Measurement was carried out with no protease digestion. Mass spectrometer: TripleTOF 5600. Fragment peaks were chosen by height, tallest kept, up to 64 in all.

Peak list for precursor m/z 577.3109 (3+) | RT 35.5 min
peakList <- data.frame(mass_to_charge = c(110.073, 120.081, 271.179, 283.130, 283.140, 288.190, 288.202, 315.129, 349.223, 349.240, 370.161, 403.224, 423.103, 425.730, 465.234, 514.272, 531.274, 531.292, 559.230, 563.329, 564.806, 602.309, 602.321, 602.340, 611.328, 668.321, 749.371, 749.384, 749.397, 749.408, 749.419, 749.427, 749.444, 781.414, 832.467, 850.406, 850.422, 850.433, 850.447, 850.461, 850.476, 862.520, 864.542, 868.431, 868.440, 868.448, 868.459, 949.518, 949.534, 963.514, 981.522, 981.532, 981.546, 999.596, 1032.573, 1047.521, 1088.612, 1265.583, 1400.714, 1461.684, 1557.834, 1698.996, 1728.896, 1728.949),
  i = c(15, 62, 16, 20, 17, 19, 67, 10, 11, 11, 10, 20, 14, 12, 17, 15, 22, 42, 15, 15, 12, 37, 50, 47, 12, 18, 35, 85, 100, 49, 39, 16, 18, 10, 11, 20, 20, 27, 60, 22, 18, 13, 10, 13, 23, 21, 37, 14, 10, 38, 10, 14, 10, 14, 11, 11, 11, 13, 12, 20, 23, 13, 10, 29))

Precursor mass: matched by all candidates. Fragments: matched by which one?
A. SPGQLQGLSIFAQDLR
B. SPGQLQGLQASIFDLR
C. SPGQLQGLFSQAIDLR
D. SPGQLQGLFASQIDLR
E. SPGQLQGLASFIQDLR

SPGQLQGLSIFAQDLR, listed as A.

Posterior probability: 99%
Explained peaks:
288.202 → y2
403.224 → y3
531.292 → y4
602.321 → y5
749.397 → y6
949.518 → y8
370.161 → b4
611.328 → b6
668.321 → b7
781.414 → b8
868.448 → b9
981.532 → b10
271.179 → y2-17
514.272 → y4-17
465.234 → b5-18
850.447 → b9-18
963.514 → b10-18
283.140 → internal-PGQ
315.129 → internal-AQD
120.081 → immonium F